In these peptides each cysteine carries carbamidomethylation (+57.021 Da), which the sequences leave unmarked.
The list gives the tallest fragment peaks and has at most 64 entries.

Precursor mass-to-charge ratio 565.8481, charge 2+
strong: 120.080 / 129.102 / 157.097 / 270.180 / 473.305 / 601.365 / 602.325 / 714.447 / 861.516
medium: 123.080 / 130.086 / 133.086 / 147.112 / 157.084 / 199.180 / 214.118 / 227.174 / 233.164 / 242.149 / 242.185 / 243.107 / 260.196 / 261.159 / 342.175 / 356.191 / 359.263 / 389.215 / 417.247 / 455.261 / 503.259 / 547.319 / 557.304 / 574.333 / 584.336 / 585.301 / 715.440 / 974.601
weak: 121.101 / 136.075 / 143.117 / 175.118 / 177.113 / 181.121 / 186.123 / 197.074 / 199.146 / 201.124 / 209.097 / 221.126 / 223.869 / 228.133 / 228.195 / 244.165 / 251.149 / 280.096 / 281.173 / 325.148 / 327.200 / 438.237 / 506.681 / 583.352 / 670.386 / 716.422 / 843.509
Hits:
1. [Carbamyl]-LIFLQNVIK	firm
Molecular formula: C54H91N13O13
From protein: Integrator complex subunit 6 (INTS6, Q9UL03)
Order not shown by the fragments: none
Fragment ions:
y1	147.112
y2	260.196
y3	359.263
y4	473.305
y5	601.365
y6	714.447
y7	861.516
y8	974.601
b1	157.097
b2	270.180
b3	417.247
y1-NH3	130.086
y5-NH3	584.336
a1	129.102
a2	242.185
int NV-CO	186.123
int NV	214.118
int IF-CO	233.164
int LQ	242.149
int QN	243.107
int IF	261.159
int NVI	327.200
int QNV	342.175
int LQN	356.191
int FLQ	389.215
int LQNV	455.261
int FLQN	503.259
imm(F)	120.080

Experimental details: This one is from Homo sapiens. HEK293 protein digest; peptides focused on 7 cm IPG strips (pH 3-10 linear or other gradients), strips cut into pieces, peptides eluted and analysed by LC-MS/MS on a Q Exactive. Sample conditions: run type: fraction series; strain: HEK293; material: cells; dose: 1 mg peptide; fraction: 04. Digestion protease: trypsin. Frag. method: HCD.